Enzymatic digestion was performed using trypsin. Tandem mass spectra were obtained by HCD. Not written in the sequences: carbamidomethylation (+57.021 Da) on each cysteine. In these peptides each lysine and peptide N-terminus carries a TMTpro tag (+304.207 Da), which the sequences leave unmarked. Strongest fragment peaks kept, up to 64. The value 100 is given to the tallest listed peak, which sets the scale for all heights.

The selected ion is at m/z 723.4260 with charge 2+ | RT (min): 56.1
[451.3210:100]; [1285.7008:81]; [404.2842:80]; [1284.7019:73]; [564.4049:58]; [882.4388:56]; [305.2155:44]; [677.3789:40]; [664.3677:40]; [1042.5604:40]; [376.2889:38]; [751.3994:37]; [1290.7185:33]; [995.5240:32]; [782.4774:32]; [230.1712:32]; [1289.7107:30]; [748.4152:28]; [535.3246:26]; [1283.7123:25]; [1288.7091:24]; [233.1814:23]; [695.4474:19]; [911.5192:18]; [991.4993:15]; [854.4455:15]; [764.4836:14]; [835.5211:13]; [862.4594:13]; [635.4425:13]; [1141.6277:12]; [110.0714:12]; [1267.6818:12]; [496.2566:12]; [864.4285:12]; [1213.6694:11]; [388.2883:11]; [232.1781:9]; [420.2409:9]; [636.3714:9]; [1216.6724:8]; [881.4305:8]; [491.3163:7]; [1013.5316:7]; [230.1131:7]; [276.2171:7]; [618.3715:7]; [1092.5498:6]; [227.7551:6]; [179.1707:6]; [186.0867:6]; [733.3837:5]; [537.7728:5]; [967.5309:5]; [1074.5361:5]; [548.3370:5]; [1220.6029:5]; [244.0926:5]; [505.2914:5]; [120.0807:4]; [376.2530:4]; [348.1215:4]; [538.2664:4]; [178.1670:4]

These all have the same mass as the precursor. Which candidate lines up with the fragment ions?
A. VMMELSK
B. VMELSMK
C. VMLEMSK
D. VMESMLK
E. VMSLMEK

D.

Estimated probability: 99%
Assignments:
cleaved tag	305.2155
int MES	348.1215
a1	376.2889
b1	404.2842
y1	451.3210
b2	535.3246
y2	564.4049
a3	636.3714
b3	664.3677
y3	695.4474
b4-H2O	733.3837
b4	751.3994
y4	782.4774
a5	854.4455
b5-H2O	864.4285
b5	882.4388
y5	911.5192
a6	967.5309
b6	995.5240
y6	1042.5604